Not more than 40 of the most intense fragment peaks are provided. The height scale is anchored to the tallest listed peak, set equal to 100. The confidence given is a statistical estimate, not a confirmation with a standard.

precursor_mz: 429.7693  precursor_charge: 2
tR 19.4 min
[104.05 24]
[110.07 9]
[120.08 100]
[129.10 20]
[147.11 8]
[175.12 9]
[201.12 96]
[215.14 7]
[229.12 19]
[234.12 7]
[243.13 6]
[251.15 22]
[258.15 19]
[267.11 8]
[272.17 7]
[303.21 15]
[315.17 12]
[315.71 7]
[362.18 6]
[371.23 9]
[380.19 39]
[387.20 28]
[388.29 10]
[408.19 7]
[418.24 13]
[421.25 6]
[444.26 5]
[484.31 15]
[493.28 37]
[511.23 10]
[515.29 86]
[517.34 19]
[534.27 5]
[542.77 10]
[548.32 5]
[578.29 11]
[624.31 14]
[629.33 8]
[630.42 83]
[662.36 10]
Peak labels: 147.11 = y1 +K; 388.29 = y3 +KI; 517.34 = y4 +E; 630.42 = y5 +L; 315.71 = y5²⁺; 229.12 = b2 +DI; 129.10 = y1-H2O; 201.12 = a2; 371.23 = int LEK; 484.31 = int ILEK
Matches:
* DILEKIK [probable, 95%]
Intensity explained: 34%
Cleavages seen: 4 of 6
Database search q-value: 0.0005
From protein: Glycosyl hydrolase family 98 putative carbohydrate-binding module domain-containing protein (Amuc_0026, B2UL84)
Taxon: Akkermansia muciniphila
Order taken from the database: D1-I2, K5-I6
Probable co-eluting peptide: LHELMFPDRK, charge 3, m/z 429.23; its peaks: 251.15 = b2; 303.21 = y2; 380.19 = b3; 418.24 = y3; 493.28 = b4; 515.29 = y4; 624.31 = b5; 662.36 = y5

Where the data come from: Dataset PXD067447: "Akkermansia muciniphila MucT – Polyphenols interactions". Taxonomy: Akkermansia muciniphila ATCC BAA-835. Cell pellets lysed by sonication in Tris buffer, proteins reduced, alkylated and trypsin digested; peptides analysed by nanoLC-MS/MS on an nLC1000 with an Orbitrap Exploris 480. Experimental condition: strain: MucT (ATCC BAA-835); material: cells; medium: basal medium; treatment: vehicle control; time: 21 h. Cleaved with trypsin. Instrument = Orbitrap Exploris 480; fragmentation = HCD.